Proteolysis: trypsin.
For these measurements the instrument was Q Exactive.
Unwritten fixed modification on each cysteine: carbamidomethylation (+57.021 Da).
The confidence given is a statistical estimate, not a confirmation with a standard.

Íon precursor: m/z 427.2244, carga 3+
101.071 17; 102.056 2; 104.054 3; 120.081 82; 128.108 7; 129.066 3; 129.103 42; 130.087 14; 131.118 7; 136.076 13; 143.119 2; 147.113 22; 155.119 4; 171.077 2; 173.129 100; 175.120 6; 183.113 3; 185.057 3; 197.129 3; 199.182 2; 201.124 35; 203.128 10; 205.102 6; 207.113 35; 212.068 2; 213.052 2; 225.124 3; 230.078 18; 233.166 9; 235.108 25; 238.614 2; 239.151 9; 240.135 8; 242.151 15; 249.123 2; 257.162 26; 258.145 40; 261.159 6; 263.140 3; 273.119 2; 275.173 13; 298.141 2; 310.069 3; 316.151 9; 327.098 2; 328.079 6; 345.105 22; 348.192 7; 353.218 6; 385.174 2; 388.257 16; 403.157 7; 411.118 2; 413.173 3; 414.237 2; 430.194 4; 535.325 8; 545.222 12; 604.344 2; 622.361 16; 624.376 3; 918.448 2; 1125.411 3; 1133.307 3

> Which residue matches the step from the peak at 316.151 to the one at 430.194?
gap=114.043; residue=asparagine (N); residue mass=114.043

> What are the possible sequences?
TVDNDLSFIQK
Assignment confidence: 0.99

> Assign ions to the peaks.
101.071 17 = immonium Q; 102.056 2 = unassigned; 104.054 3 = unassigned; 120.081 82 = immonium F; 128.108 7 = unassigned; 129.066 3 = unassigned; 129.103 42 = y1-H2O; 130.087 14 = y1-NH3; 131.118 7 = unassigned; 136.076 13 = unassigned; 143.119 2 = unassigned; 147.113 22 = y1; 155.119 4 = unassigned; 171.077 2 = unassigned; 173.129 100 = a2; 175.120 6 = unassigned; 183.113 3 = b2-H2O; 185.057 3 = unassigned; 197.129 3 = unassigned; 199.182 2 = unassigned; 201.124 35 = b2; 203.128 10 = unassigned; 205.102 6 = unassigned; 207.113 35 = internal-SF-CO; 212.068 2 = unassigned; 213.052 2 = unassigned; 225.124 3 = unassigned; 230.078 18 = internal-DN; 233.166 9 = internal-FI-CO; 235.108 25 = internal-SF; 238.614 2 = unassigned; 239.151 9 = unassigned; 240.135 8 = unassigned; 242.151 15 = internal-IQ; 249.123 2 = unassigned; 257.162 26 = y2-H2O; 258.145 40 = y2-NH3; 261.159 6 = internal-FI; 263.140 3 = unassigned; 273.119 2 = unassigned; 275.173 13 = y2; 298.141 2 = b3-H2O; 310.069 3 = unassigned; 316.151 9 = b3; 327.098 2 = unassigned; 328.079 6 = unassigned; 345.105 22 = internal-DND; 348.192 7 = internal-LSF; 353.218 6 = unassigned; 385.174 2 = unassigned; 388.257 16 = y3; 403.157 7 = unassigned; 411.118 2 = unassigned; 413.173 3 = b4-NH3; 414.237 2 = unassigned; 430.194 4 = b4; 535.325 8 = y4; 545.222 12 = b5; 604.344 2 = y5-H2O; 622.361 16 = y5; 624.376 3 = unassigned; 918.448 2 = unassigned; 1125.411 3 = unassigned; 1133.307 3 = unassigned